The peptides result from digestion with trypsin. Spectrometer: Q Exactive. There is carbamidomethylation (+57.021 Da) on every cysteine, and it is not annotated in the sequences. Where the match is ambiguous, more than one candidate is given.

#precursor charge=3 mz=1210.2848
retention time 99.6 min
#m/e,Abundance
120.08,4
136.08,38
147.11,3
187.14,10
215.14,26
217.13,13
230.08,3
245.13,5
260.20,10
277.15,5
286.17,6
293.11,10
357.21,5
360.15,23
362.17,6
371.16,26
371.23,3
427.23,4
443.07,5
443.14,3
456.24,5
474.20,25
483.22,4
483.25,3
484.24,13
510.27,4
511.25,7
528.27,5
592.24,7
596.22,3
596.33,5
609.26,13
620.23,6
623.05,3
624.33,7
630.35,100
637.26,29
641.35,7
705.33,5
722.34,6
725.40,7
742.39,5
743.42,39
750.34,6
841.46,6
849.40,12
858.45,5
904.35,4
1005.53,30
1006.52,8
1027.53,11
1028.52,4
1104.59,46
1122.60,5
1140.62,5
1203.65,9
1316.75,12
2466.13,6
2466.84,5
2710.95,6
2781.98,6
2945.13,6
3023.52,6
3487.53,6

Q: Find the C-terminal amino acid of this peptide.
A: Lysine, written K.

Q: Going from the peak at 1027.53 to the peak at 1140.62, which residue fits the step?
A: The peaks are 113.09 apart, matching leucine or isoleucine (L/I) with residue mass 113.08.

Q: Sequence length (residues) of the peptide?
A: Number of residues: 33.

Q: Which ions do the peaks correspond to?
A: 120.08 -> immonium F | 136.08 -> immonium Y | 147.11 -> y1 | 187.14 -> a2 | 215.14 -> b2 | 217.13 -> int. PF-CO | 230.08 -> int. DN | 245.13 -> int. PF | 260.20 -> y2 | 277.15 -> int. LY | 286.17 -> b3 | 293.11 -> int. YE | 357.21 -> b4 | 360.15 -> int. PFD | 362.17 -> int. VFD | 371.16 -> int. PGSE | 371.23 -> y3-H2O | 474.20 -> int. PFDN | 484.24 -> int. PGSEI | 510.27 -> b6-H2O | 511.25 -> b6-NH3 | 528.27 -> b6 | 624.33 -> b7-NH3 | 630.35 -> y6 | 637.26 -> int. PFDNY | 641.35 -> b7 | 743.42 -> y7 | 750.34 -> int. PFDNYL | 841.46 -> b9 | 858.45 -> y8 | 1005.53 -> y9 | 1027.53 -> b11 | 1104.59 -> y10 | 1122.60 -> b12-H2O | 1140.62 -> b12 | 1203.65 -> y11 | 1316.75 -> y12

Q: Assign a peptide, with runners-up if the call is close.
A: TLAAGNITVADLYEIMPFDNYLVVFDLPGSEIK [confident]

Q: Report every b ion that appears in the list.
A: b2, b3, b4, b6, b7, b9, b11 and b12.

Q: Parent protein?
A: 5'-Nucleotidase C-terminal domain-containing protein (HMPREF9195_01411, A0AA87NRB0, Treponema medium), residues 395 to 427.

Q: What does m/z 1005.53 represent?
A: Ion: y9. m/z: 1005.53. Corresponds to the last 9 residues (FDLPGSEIK), charge 1+.

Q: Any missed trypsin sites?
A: None present.